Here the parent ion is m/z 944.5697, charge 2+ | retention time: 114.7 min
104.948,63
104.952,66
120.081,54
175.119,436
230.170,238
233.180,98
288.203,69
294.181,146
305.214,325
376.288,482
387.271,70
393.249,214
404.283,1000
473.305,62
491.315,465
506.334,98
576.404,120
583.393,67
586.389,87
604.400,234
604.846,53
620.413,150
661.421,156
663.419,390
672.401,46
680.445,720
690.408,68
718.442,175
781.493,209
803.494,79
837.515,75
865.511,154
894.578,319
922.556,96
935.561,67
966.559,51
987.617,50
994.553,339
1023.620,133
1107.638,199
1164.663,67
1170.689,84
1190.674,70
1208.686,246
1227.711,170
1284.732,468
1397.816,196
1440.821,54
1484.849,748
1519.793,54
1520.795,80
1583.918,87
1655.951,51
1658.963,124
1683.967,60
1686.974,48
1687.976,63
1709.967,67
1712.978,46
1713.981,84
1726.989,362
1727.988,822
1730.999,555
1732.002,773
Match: [+304.2071]-VSLGGFEITPPVVLR (confident, 99%)
Modified residues: a TMTpro tag on the N-terminus
Chemical formula: C82[13C]7H147N19[15N]2O23
Theoretical neutral mass: 1887.1154 Da
Mass error: +5.0 ppm
Intensity explained: 67%
Bond coverage: 13 of 14
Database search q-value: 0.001
Protein match: Nucleophosmin (NPM1, P06748)
Residues: 87-101
Cleavage: one end was not made by the enzyme
Order not fixed by the main ion series: P11-V12
Ions assigned: 120.08 [immonium F]; 175.12 [y1]; 288.20 [y2]; 294.18 [PPV internal]; 305.21 [cleaved tag]; 376.29 [a1]; 387.27 [y3]; 393.25 [PPVV internal]; 404.28 [b1]; 473.31 [b2-18]; 491.32 [b2]; 506.33 [PPVVL internal]; 576.40 [a3]; 583.39 [y5]; 586.39 [b3-18]; 604.40 [b3]; 661.42 [b4]; 663.42 [y6-17]; 680.45 [y6]; 690.41 [y13-18^2+]; 718.44 [b5]; 781.49 [y7]; 837.52 [a6]; 865.51 [b6]; 894.58 [y8]; 935.56 [parent-18^2+]; 966.56 [a7]; 994.55 [b7]; 1023.62 [y9]; 1107.64 [b8]; 1170.69 [y10]; 1190.67 [b9-18]; 1208.69 [b9]; 1227.71 [y11]; 1284.73 [y12]; 1397.82 [y13]; 1484.85 [y14]

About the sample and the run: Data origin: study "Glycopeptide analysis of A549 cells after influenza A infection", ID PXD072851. Sample details: organism: Homo sapiens; influenza A virus; strain: A549; material: cells; fraction: F14. Digest: trypsin. Ion dissociation was performed by HCD.